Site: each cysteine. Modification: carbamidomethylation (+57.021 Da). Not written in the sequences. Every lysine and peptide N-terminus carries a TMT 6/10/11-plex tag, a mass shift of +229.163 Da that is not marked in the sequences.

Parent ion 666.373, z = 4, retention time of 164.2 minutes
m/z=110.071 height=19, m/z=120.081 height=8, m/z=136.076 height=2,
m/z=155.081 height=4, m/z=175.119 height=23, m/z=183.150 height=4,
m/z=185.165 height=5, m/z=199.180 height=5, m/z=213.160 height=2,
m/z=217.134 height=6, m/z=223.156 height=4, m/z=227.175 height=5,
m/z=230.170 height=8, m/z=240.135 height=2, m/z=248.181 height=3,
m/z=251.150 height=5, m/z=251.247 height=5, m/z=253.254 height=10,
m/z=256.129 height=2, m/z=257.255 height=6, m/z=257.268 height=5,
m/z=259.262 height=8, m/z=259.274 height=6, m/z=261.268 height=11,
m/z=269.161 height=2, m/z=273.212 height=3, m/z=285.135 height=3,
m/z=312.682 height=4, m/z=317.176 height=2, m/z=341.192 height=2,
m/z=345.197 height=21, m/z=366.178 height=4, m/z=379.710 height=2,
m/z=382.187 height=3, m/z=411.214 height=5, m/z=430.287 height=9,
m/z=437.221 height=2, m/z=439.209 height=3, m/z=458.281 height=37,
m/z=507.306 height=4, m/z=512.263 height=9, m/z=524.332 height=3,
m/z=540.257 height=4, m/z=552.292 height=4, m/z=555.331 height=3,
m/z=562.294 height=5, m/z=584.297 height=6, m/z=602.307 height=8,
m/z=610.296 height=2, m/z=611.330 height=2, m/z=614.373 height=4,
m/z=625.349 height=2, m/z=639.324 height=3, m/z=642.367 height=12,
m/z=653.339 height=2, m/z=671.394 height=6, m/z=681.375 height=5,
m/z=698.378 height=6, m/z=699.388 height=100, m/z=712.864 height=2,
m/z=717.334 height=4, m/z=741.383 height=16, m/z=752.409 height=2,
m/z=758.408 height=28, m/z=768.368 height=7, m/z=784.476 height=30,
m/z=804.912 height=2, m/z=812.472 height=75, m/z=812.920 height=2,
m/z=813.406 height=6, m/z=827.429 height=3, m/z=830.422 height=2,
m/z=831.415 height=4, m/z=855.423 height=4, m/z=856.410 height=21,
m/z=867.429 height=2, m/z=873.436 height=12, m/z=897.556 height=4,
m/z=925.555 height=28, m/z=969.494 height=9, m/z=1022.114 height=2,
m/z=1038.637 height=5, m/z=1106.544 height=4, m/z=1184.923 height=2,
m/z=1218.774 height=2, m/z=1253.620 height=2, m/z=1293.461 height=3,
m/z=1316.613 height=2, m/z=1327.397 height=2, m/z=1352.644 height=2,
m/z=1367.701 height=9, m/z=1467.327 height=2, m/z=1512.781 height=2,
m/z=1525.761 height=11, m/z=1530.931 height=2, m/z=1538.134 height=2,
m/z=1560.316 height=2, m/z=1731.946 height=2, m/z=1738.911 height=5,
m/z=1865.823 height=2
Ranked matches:
  DLPSGLLLVTGPFHLN[Deamidated]GCPLRR [99%]
Molecular formula: C117[13C]4H197N32[15N]O32S | Theoretical neutral mass: 2661.4628 Da | Share of listed intensity explained: 73% | Bond coverage: 15 of 21 | Neutral mass: 2661.463 Da | Order taken from the database: P12-F13, H14-L15, G17-R21
Peak assignments:
175.12 y1
758.41 y6
379.71 y6++
873.44 y7
437.22 y7++
562.29 y9++
1367.70 y11
712.86 y12++
1525.76 y13
812.92 y14++
345.20 b1
458.28 b2
555.33 b3
642.37 b4
699.39 b5
812.47 b6
925.56 b7
1038.64 b8
524.33 y4-NH3
741.38 y6-NH3
856.41 y7-NH3
969.49 y8-NH3
1106.54 y9-NH3
1253.62 y10-NH3
681.38 b5-H2O
430.29 a2
614.37 a4
671.39 a5
784.48 a6
897.56 a7
155.08 int(GP)
185.17 int(LV-CO)
199.18 int(LL-CO)
213.16 int(LV)
223.16 int(HL-CO)
227.18 int(LL)
251.15 int(HL)
256.13 int(TGP)
285.14 int(FH)
366.18 int(HLN[Deamidated])
382.19 int(PFH)
439.21 int(GPFH)
610.30 int(PFHLN[Deamidated])
110.07 imm. H
120.08 imm. F
230.17 tag ion

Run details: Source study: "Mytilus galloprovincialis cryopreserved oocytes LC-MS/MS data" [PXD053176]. Species of origin: Mytilus galloprovincialis. Recorded for this sample: material: oocytes; multiplexed conditions: seawater control, DMSO 1.5 M, ethylene glycol 1.5 M, each cryoprotectant with flash freezing or monitored slow freezing; fraction: 8. Digested with trypsin. Data were collected on LTQ Orbitrap Elite.